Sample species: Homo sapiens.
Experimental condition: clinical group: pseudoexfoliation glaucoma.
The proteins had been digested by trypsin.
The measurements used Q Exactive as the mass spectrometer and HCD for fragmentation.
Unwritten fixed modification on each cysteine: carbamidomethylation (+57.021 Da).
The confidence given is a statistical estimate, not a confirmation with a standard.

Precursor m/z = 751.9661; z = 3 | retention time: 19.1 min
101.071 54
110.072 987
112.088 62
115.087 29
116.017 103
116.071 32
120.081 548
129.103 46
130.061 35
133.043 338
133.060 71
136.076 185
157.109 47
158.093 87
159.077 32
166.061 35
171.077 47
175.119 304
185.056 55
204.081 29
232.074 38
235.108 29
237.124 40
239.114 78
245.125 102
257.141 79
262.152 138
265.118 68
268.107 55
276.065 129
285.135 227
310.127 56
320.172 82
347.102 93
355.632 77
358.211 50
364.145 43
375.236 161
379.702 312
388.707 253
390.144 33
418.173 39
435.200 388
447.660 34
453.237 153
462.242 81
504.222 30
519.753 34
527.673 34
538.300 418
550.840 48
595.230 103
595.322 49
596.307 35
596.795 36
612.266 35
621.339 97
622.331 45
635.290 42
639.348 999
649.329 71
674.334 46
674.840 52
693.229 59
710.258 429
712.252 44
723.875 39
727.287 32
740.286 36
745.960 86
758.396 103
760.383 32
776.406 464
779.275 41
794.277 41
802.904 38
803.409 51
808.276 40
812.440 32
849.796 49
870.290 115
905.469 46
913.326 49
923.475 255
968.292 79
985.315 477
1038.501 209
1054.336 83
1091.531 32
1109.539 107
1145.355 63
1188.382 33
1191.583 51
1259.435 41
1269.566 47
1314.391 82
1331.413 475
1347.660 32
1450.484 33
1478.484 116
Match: RYDCDCDCADFHTYLSR
ID confidence: 99%
Monoisotopic mass: 2252.8674 Da
Precursor mass error: +4.0 ppm
Backbone bonds with an ion: 15 of 16
Source protein: Gamma-crystallin S (CRYGS, P22914)
Taxon: Homo sapiens
Observed mass: 2252.876 Da
Fragment ions: 110.072 -> imm. H | 112.088 -> imm. R-NH3 | 120.081 -> imm. F | 133.043 -> imm. C(cam) | 136.076 -> imm. Y | 157.109 -> y1-H2O | 158.093 -> y1-NH3 | 175.119 -> y1 | 204.081 -> internal-CA-CO | 232.074 -> internal-CA | 237.124 -> internal-TY-CO | 239.114 -> internal-HT | 245.125 -> y2-NH3 | 257.141 -> internal-FH-CO | 262.152 -> y2 | 265.118 -> internal-TY | 276.065 -> internal-DC | 285.135 -> internal-FH | 320.172 -> b2 | 347.102 -> internal-DCA | 355.632 -> b5++ | 358.211 -> y3-NH3 | 375.236 -> y3 | 379.702 -> y6-H2O++ | 388.707 -> y6++ | 418.173 -> b3-NH3 | 435.200 -> b3 | 453.237 -> y7-H2O++ | 462.242 -> y7++ | 519.753 -> y8++ | 538.300 -> y4 | 595.230 -> b4 | 621.339 -> y5-H2O | 635.290 -> y10++ | 639.348 -> y5 | 693.229 -> b5-NH3 | 710.258 -> b5 | 745.960 -> precursor-H2O+++ | 758.396 -> y6-H2O | 776.406 -> y6 | 808.276 -> b12++ | 849.796 -> b13-H2O++ | 870.290 -> b6 | 905.469 -> y7-H2O | 923.475 -> y7 | 968.292 -> b7-NH3 | 985.315 -> b7 | 1038.501 -> y8 | 1091.531 -> y9-H2O | 1109.539 -> y9 | 1145.355 -> b8 | 1269.566 -> y10 | 1314.391 -> b10-NH3 | 1331.413 -> b10 | 1450.484 -> a11 | 1478.484 -> b11